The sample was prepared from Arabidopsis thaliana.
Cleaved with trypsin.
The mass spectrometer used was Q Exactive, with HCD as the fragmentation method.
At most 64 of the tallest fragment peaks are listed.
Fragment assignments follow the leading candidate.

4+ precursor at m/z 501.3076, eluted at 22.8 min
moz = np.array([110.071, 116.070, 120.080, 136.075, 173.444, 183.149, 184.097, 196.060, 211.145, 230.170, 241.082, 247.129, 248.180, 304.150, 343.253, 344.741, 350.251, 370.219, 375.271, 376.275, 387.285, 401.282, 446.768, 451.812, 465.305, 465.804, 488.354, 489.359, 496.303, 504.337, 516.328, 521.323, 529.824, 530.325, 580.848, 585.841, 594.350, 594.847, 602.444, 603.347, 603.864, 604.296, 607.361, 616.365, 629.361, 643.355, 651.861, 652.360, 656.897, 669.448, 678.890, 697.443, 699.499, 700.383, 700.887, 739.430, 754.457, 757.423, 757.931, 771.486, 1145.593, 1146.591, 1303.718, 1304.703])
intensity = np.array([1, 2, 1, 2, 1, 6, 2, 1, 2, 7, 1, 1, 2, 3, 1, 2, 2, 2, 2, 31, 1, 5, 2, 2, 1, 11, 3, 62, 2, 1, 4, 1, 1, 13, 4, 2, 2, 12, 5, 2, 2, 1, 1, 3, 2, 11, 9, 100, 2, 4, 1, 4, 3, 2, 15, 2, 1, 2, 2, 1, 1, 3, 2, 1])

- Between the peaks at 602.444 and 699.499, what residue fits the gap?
  Measured gap 97.055 versus residue mass 97.053: a match to proline (P).

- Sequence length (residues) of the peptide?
  Length: 11 residues.

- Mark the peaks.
  - b7 2+, 652.360
- y2, 489.359
- y1, 376.275
- b8 2+, 700.887
- b5 2+, 530.325
- b6 2+, 594.847
- b4 2+, 465.804
- b7-H2O 2+, 643.355
- intact tag, 230.170
- int(PI-CO), 183.149
- y3, 602.444
- b3 2+, 401.282
- y4, 699.499
- b7, 1303.718
- y4 2+, 350.251
- b9 2+ isotope, 757.931
- b9 2+, 757.423
- b6-H2O 2+, 585.841
- int(PI), 211.145
- b2 2+, 344.741
- b5-H2O 2+, 521.323

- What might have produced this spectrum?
  (tmt)-K(tmt)TLEEEDPIIK(tmt)
ID confidence: high, 99%
Could also be: nothing close

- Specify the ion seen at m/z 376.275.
  For m/z 376.275, the assignment is y1: the last residue (K), charge 1+.

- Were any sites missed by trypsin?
  1 missed, following K1.

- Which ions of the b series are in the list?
  b2, b3, b4, b5, b6, b7, b8 and b9.